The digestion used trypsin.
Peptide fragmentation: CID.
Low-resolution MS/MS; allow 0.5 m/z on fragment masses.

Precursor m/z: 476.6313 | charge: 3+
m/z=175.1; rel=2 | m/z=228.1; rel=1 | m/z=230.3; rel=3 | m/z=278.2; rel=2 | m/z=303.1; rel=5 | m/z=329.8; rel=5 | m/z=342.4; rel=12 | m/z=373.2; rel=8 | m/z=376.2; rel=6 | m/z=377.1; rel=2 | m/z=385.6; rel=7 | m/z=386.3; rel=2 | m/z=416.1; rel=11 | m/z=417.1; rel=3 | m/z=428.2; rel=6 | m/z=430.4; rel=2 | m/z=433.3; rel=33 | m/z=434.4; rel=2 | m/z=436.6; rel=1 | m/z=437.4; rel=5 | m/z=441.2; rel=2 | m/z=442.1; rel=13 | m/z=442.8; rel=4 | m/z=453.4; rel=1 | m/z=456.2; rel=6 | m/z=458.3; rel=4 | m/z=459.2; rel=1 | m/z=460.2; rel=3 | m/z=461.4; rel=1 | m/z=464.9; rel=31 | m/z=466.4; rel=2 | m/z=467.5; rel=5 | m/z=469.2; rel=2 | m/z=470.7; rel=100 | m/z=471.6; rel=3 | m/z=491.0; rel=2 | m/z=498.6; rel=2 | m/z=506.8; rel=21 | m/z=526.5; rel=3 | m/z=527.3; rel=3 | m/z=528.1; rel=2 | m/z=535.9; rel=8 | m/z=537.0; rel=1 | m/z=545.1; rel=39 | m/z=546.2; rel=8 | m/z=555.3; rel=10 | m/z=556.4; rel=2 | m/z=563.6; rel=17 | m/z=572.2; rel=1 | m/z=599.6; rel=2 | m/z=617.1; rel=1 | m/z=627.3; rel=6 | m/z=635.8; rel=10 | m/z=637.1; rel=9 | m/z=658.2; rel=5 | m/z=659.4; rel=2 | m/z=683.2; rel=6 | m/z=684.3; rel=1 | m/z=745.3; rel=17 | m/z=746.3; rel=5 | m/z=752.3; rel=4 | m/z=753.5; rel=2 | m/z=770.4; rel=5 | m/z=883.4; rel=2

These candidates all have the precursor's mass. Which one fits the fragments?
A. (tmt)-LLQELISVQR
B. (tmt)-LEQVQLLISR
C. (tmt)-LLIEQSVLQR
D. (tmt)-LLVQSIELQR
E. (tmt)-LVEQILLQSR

(tmt)-LLVQSIELQR (D). Count of matched b and y ions: 3 for A, 1 for B, 5 for C, 14 for D and 2 for E.

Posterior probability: 99%
Ions assigned:
303.1	y2
416.1	y3
545.1	y4
658.2	y5
745.3	y6
373.2	y6^2
437.4	y7^2
456.2	b2
555.3	b3
683.2	b4
770.4	b5
442.1	b6^2
506.8	b7^2
563.6	b8^2
627.3	b9^2
433.3	b6-H2O^2
470.7	precursor-H2O^3
417.1	y3+i
546.2	y4+i
556.4	b3+i
659.4	y5+i
684.3	b4+i
746.3	y6+i